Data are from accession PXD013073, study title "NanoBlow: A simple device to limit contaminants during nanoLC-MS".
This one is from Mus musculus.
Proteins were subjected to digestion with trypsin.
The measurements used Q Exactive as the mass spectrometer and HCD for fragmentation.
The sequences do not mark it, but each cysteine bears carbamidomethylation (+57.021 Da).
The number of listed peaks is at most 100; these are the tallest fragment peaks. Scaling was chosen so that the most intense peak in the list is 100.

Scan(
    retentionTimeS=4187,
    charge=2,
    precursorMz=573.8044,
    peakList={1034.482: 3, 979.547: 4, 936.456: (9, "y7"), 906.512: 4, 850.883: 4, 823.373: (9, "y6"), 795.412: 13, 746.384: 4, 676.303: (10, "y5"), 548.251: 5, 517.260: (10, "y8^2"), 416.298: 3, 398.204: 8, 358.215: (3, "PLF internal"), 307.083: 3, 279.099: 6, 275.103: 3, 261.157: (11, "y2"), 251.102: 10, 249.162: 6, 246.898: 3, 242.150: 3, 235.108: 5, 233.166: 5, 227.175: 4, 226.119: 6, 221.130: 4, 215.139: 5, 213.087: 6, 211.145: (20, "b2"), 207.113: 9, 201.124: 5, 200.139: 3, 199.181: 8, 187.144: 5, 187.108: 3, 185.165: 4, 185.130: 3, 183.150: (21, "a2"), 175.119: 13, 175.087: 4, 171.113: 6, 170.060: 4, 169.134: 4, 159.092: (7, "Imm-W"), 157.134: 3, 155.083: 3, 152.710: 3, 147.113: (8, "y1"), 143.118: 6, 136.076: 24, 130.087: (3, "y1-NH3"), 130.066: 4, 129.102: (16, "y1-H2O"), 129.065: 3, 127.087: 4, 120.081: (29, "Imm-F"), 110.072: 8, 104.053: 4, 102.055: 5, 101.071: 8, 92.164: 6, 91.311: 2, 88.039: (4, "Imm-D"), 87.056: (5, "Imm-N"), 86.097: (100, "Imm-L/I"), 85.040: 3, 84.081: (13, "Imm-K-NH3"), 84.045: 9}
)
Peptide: LPLFWNDNK (high, 99%)
Precursor error: +6.4 ppm | Bond coverage: 6 of 8 | Source protein: Carboxypeptidase M (Cpm, Q80V42) | Location: 293-301 | Organism: Mus musculus | Residues whose order the peaks leave open: W5-D7